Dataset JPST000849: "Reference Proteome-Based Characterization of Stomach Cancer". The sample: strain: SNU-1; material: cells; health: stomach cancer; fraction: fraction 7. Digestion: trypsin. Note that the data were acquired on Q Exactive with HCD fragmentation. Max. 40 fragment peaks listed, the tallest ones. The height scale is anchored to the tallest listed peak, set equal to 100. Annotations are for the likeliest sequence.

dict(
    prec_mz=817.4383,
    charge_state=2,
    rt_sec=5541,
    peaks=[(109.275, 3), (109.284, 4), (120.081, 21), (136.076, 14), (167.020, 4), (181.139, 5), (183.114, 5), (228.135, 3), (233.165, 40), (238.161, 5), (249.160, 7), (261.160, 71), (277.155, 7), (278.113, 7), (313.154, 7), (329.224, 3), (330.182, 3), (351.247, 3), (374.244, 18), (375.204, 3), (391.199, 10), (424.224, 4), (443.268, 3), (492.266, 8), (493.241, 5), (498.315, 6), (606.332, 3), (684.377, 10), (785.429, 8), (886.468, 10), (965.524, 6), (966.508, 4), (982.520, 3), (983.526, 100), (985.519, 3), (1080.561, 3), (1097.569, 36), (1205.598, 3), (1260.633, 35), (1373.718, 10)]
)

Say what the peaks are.
181.139 (y1); 238.161 (y2); 351.247 (y3); 498.315 (y4); 684.377 (y6); 785.429 (y7); 886.468 (y8); 983.526 (y9); 492.266 (y9 2+); 1097.569 (y10); 1260.633 (y11); 1373.718 (y12); 261.160 (b2); 374.244 (b3); 965.524 (y9-H2O); 966.508 (y9-NH3); 233.165 (a2); 249.160 (internal IY-CO); 277.155 (internal IY); 278.113 (internal YN); 391.199 (internal IYN); 424.224 (internal FIY); 120.081 (immonium F); 136.076 (immonium Y)

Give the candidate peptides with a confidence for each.
LFIYNPTTGEFLGR[Label:13C(6)]
Chance of being right: 99%

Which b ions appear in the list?
b2 and b3.

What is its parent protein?
Sodium/potassium-transporting ATPase subunit beta-3 (ATP1B3, P54709), residues 18 to 31.